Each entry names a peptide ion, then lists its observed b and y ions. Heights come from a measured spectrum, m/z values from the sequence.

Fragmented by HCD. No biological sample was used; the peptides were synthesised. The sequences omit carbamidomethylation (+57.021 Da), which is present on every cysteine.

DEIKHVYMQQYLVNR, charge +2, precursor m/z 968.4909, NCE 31
* 175.119,9 (y1)
* 245.077,31 (b2)
* 289.162,9 (y2)
* 358.161,10 (b3)
* 388.230,9 (y3)
* 486.256,3 (b4)
* 501.314,7 (y4)
* 623.315,9 (b5)
* 664.378,8 (y5)
* 718.337,1 (b11++)
* 722.383,37 (b6)
* 725.867,41 (y11++)
* 774.879,1 (b12++)
* 789.914,30 (y12++)
* 792.436,11 (y6)
* 846.456,15 (y13++)
* 885.446,9 (b7)
* 910.977,10 (y14++)
* 920.495,17 (y7)
* 1016.487,5 (b8)
* 1051.535,26 (y8)
* 1144.546,3 (b9)
* 1214.599,100 (y9)
* 1272.604,2 (b10)
* 1313.667,61 (y10)
* 1435.667,2 (b11)
* 1450.726,65 (y11)
* 1548.752,3 (b12)
* 1578.821,6 (y12)
* 1647.820,2 (b13)
* 1761.863,1 (b14)

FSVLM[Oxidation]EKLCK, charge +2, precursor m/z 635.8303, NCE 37
* 147.113,49 (y1)
* 235.108,91 (b2)
* 307.143,100 (y2)
* 334.176,15 (b3)
* 412.704,15 (y6++)
* 420.228,56 (y3)
* 469.246,51 (y7++)
* 518.780,11 (y8++)
* 548.323,37 (y4)
* 562.296,6 (y9++)
* 677.365,53 (y5)
* 824.400,60 (y6)
* 937.485,53 (y7)
* 1036.553,8 (y8)
* 1123.585,9 (y9)

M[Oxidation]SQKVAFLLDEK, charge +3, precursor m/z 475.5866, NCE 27
* 147.113,12 (y1)
* 235.075,6 (b2)
* 246.118,1 (b4++)
* 252.637,6 (y4++)
* 276.155,59 (y2)
* 295.652,5 (b5++)
* 309.179,9 (y5++)
* 331.171,13 (b6++)
* 363.133,10 (b3)
* 382.713,10 (y6++)
* 391.182,35 (y3)
* 404.705,9 (b7++)
* 418.232,1 (y7++)
* 461.247,5 (b8++)
* 491.228,14 (b4)
* 504.266,100 (y4)
* 531.813,6 (y9++)
* 575.302,2 (b10++)
* 590.297,21 (b5)
* 595.843,3 (y10++)
* 617.350,79 (y5)
* 639.359,16 (y11++)
* 661.334,34 (b6)
* 764.419,54 (y6)
* 808.402,32 (b7)
* 835.456,31 (y7)
* 921.486,10 (b8)
* 934.524,9 (y8)
* 1062.619,2 (y9)

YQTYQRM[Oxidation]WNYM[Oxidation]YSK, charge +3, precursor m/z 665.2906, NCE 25
* 147.113,3 (y1)
* 199.108,12 (y3++)
* 234.145,2 (y2)
* 292.129,29 (b2)
* 393.177,5 (b3)
* 397.208,2 (y3)
* 494.221,2 (b7++)
* 544.244,4 (y4)
* 644.282,8 (b9++)
* 655.786,12 (y9++)
* 707.307,3 (y5)
* 719.816,4 (y10++)
* 801.347,19 (y11++)
* 821.350,3 (y6)
* 851.871,100 (y12++)
* 915.901,13 (y13++)
* 1007.429,1 (y7)

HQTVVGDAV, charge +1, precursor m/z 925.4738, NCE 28
* 266.125,100 (b2)
* 367.172,38 (b3)
* 460.240,14 (y5)
* 466.241,64 (b4)
* 565.309,99 (b5)
* 622.331,16 (b6)
* 660.356,15 (y7)
* 737.358,70 (b7)

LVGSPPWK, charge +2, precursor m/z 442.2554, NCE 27
* 147.113,1 (y1)
* 213.160,23 (b2)
* 264.152,1 (y4++)
* 270.181,2 (b3)
* 307.668,1 (y5++)
* 333.192,1 (y2)
* 357.213,1 (b4)
* 385.713,1 (y7++)
* 430.245,4 (y3)
* 454.266,1 (b5)
* 527.298,44 (y4)
* 551.319,1 (b6)
* 614.330,3 (y5)
* 671.351,100 (y6)
* 737.398,1 (b7)
* 770.420,18 (y7)

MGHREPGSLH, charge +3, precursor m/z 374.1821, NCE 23
* 156.077,48 (y1)
* 178.600,1 (y3++)
* 189.069,4 (b2)
* 241.618,2 (b4++)
* 255.637,6 (y5++)
* 269.161,3 (y2)
* 306.140,9 (b5++)
* 320.158,1 (y6++)
* 326.128,2 (b3)
* 354.666,1 (b6++)
* 356.193,2 (y3)
* 383.177,1 (b7++)
* 398.209,10 (y7++)
* 413.214,4 (y4)
* 426.693,7 (b8++)
* 466.738,22 (y8++)
* 482.229,1 (b4)
* 483.235,4 (b9++)
* 495.249,100 (y9++)
* 510.267,11 (y5)
* 611.272,3 (b5)
* 639.310,1 (y6)
* 765.346,1 (b7)
* 795.411,1 (y7)
* 852.378,2 (b8)

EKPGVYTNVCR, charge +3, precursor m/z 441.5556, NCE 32
* 175.119,54 (y1)
* 258.145,26 (b2)
* 335.150,52 (y2)
* 355.198,14 (b3)
* 434.218,57 (y3)
* 511.287,26 (b5)
* 548.261,100 (y4)
* 649.309,67 (y5)
* 812.372,13 (y6)

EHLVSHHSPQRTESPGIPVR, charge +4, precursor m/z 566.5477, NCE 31
* 175.119,4 (y1)
* 186.124,1 (y3++)
* 240.134,2 (b4++)
* 267.109,5 (b2)
* 319.703,2 (y6++)
* 371.240,5 (y3)
* 380.193,3 (b3)
* 464.225,2 (b8++)
* 512.752,2 (b9++)
* 520.946,5 (y14+++)
* 566.293,100 (b5)
* 595.643,3 (y16+++)
* 628.666,5 (y17+++)
* 666.361,10 (y18+++)
* 668.870,13 (y12++)
* 703.352,3 (b6)
* 712.386,11 (y13++)
* 780.916,4 (y14++)
* 890.430,2 (b16++)